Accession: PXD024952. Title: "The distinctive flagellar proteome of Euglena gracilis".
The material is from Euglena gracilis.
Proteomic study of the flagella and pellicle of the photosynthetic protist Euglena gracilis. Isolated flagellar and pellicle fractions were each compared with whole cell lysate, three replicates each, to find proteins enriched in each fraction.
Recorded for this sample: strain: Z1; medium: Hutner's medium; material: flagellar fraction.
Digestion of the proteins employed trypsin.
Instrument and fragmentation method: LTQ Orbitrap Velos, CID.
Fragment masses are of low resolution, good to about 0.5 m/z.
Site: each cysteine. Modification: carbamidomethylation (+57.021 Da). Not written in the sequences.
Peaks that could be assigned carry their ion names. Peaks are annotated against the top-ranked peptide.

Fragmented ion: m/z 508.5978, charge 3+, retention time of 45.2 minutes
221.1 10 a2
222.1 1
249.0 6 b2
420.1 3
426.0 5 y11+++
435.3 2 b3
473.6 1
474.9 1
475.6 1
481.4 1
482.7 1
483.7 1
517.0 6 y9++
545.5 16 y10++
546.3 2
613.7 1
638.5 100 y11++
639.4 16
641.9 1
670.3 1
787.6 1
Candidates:
1. TFWGPPHGIQVER - fairly confident, 90%
PTMs: none; Elemental formula: C71H102N20O18; Theoretical neutral mass: 1522.7681 Da; Mass error: +2.3 ppm; Bonds covered: 3 of 12; Residues whose order the peaks leave open: T1-F2, P5-R13